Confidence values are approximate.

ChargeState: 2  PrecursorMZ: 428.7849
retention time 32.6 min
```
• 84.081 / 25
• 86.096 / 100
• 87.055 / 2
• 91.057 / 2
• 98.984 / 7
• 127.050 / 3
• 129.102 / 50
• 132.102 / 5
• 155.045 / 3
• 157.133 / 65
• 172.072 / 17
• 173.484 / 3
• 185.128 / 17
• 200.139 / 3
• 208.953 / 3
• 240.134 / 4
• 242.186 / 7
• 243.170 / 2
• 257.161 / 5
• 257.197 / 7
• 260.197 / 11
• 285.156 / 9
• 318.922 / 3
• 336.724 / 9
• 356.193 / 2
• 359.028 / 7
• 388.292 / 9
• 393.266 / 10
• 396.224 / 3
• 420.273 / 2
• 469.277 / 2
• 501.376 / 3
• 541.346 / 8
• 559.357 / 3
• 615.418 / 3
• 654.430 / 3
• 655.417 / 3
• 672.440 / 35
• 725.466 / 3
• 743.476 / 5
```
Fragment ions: Imm-K-NH3 84.081, Imm-L/I 86.096, Imm-N 87.055, y1+ 132.102, a2+ 157.133, internal-GN 172.072, b2+ 185.128, y2-H2O+ 242.186, y2-NH3+ 243.170, internal-KK 257.197, y2+ 260.197, internal-LGN 285.156, y6++ 336.724, b4+ 356.193, y3+ 388.292, y7++ 393.266, precursor-NH3++ 420.273, b5+ 469.277, y4+ 501.376, y5+ 615.418, y6-NH3+ 655.417, y6+ 672.440, b7+ 725.466
Proposed sequence: ALGNIKKL
Probability correct: 99%
Modifications: none
Molecular formula: C39H73N11O10
Theoretical neutral mass: 855.5542 Da
Error: +1.2 ppm
Explained intensity: 76%
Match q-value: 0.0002
From protein: Borealin (CDCA8, Q53HL2)
Taxon: Homo sapiens
Residues the ladder does not order: none

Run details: The biological source of the sample is Homo sapiens. Conditions of this sample: run type: fraction series; strain: SK-N-MC expressing HLA-A*02:01; material: cells; health: Ewing sarcoma; treatment: interferon gamma; dose: 100 IU/mL; time: 24 h; extract: HLA class I peptides (bb7.2 immunoprecipitation); fraction: 6. Note that the peptides were measured with no protease digestion. Fragmentation was carried out by HCD, with Orbitrap Fusion as the instrument.